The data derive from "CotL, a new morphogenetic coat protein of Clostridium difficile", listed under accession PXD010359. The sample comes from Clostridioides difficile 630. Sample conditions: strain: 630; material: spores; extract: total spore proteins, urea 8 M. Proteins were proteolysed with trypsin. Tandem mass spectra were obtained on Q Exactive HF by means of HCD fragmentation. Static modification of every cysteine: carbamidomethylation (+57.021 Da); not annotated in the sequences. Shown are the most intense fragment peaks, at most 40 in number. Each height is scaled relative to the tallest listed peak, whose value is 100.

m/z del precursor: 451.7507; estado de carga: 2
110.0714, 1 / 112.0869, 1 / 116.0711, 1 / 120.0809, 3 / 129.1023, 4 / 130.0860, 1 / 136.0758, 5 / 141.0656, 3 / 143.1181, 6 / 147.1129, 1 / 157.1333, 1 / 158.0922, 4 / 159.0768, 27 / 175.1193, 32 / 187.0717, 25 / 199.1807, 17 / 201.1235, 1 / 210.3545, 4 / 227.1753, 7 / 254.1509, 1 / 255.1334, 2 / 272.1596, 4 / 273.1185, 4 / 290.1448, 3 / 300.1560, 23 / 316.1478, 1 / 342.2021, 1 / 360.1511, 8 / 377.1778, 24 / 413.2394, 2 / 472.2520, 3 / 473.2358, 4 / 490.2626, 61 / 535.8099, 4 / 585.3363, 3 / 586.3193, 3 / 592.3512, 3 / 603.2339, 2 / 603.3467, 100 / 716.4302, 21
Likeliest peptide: IEGISDLR
P(correct): 65%
Not ruled out: something else (confidence 35%)
What each peak is: 603.3467 is y5; 490.2626 is y4; 175.1193 is y1; 159.0768 is int. EG-28; 187.0717 is int. EG; 300.1560 is b3; 272.1596 is a3; 158.0922 is y1-17; 473.2358 is y4-17; 585.3363 is y5-18; 472.2520 is y4-18; 586.3193 is y5-17; 413.2394 is b4; 201.1235 is int. IS; 112.0869 is immonium R-17